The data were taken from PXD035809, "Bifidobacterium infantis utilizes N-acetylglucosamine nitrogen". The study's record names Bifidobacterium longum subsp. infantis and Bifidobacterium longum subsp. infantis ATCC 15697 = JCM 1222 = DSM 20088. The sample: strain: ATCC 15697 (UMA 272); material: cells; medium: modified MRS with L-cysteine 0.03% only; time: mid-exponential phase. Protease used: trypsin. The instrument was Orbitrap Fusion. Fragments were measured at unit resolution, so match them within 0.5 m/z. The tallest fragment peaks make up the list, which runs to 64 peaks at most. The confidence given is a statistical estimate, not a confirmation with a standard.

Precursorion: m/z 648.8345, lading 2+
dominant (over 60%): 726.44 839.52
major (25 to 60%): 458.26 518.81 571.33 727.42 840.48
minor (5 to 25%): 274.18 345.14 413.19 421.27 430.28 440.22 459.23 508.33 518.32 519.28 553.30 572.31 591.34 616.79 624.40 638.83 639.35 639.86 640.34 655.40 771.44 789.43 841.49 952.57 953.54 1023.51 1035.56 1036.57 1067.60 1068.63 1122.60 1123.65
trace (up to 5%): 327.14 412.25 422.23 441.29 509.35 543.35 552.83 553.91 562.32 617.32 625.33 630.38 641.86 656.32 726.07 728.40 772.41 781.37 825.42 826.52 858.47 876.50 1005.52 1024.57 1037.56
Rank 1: TGADIIAM(ox)SFVR [almost certain]
Formula: C56H93N15O18S; Calculated mass: 1295.6544 Da; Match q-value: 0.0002; Order not fixed by the main ion series: T1-A3
Ion assignments:
mz,ion
274.18,y2
421.27,y3
508.33,y4
655.40,y5
726.44,y6
839.52,y7
952.57,y8
1067.60,y9
345.14,b4
458.26,b5
571.33,b6
789.43,b8
876.50,b9
1023.51,b10
1122.60,b11
327.14,b4-18
440.22,b5-18
553.30,b6-18
624.40,b7-18
771.44,b8-18
858.47,b9-18
1005.52,b10-18
430.28,a5
543.35,a6
639.86,prec-18(2+)
422.23,y3 isotope
441.29,b5-18 isotope
459.23,b5 isotope
509.35,y4 isotope
572.31,b6 isotope
625.33,b7-18 isotope
656.32,y5 isotope
727.42,y6 isotope
772.41,b8-18 isotope
840.48,y7 isotope
953.54,y8 isotope
1024.57,b10 isotope
1068.63,y9 isotope
1123.65,b11 isotope